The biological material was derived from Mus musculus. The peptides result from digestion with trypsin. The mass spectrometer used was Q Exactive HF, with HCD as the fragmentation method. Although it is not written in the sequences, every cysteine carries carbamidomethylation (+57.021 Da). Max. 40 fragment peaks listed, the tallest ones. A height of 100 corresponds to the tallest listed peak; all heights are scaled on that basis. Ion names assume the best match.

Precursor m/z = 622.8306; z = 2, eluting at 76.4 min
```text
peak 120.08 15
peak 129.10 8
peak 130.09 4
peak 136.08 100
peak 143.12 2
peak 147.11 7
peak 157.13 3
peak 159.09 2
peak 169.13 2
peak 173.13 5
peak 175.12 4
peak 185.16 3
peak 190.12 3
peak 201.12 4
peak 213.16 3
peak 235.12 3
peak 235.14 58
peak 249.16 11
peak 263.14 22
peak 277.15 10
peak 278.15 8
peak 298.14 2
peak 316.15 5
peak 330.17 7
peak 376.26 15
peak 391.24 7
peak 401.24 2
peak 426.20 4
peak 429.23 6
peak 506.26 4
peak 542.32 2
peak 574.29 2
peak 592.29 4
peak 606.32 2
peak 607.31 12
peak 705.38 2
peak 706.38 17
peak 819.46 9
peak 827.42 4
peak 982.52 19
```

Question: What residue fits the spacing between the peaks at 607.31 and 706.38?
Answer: The distance between the peaks is 99.07, which fits the residue mass of valine (V), 99.07.

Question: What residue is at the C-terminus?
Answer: K = lysine.

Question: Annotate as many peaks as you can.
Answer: [(147.11, "y(1) +K"), (278.15, "y(2) +M"), (391.24, "y(3) +L"), (506.26, "y(4) +D"), (607.31, "y(5) +T"), (706.38, "y(6) +V"), (819.46, "y(7) +L"), (982.52, "y(8) +Y"), (263.14, "b(2) +YV"), (426.20, "b(3) +Y"), (129.10, "y(1)-H2O"), (130.09, "y(1)-NH3"), (235.14, "a(2)"), (173.13, "VT-CO internal"), (185.16, "LV-CO internal"), (201.12, "VT internal"), (213.16, "LV internal"), (249.16, "YL-CO internal"), (277.15, "YL internal"), (298.14, "VTD-H2O internal"), (316.15, "VTD internal"), (330.17, "TDL internal"), (429.23, "LVTD internal"), (136.08, "imm(Y)")]

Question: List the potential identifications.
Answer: YVYLVTDLMK
Probability: 99%
Could also be: none close

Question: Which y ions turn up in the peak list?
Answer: y1, y2, y3, y4, y5, y6, y7 and y8.

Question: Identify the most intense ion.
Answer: m/z 136.08 represents imm(Y), namely the immonium ion of tyrosine.

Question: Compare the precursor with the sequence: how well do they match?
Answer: That is an error of -4.5 ppm, since the calculated m/z is 622.8334.

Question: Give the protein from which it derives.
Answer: Ribosomal protein S6 kinase alpha-6 (Rps6ka6, Q7TPS0), residues 512 to 521.